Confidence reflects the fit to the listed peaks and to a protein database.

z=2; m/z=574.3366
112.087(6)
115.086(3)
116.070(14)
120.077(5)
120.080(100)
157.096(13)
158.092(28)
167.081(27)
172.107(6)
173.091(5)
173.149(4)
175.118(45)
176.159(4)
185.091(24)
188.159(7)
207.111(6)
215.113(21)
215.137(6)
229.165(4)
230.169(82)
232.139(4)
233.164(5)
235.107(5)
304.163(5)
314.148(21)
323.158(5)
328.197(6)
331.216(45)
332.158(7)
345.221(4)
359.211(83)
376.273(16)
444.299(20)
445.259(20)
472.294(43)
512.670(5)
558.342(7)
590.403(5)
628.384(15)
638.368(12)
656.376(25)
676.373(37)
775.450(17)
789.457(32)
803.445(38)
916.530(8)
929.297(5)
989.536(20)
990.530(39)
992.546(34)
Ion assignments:
ion	m/z
y1 +R	175.118
y2 +G	232.139
y3 +L	345.221
y6 +PSF	676.373
y7 +L	789.457
b1 +[TMT6plex]-E	359.211
b2 +L	472.294
b4 +PS	656.376
b5 +F	803.445
b6 +L	916.530
y1-NH3	158.092
y2-NH3	215.113
y3-NH3	328.197
b4-H2O	638.368
a1	331.216
a2	444.299
a4	628.384
a5	775.450
int. PS-CO	157.096
int. PS-H2O	167.081
int. PS	185.091
int. SF-CO	207.111
int. SF	235.107
int. PSF-H2O	314.148
int. PSF	332.158
imm. R-NH3	112.087
imm. F	120.080
cleaved tag	230.169
Ranked matches:
1) [TMT6plex]-ELPSFLGR (confident, 98%)
Chemical formula: C50[13C]4H87N12[15N]O14
Precursor mass error: -1.2 ppm
Matched intensity: 77%
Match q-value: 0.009
From protein: Protein S100-A4 (S100a4, P05942)
Position in protein: 41-48
Protein's organism: Rattus norvegicus

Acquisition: The study's record names Mus musculus and Rattus norvegicus. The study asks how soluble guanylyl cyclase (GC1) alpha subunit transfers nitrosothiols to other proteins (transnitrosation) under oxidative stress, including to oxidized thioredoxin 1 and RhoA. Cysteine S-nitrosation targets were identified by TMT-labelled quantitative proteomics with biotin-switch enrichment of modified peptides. The proteins were cleaved with trypsin. Instrument of acquisition: Q Exactive HF.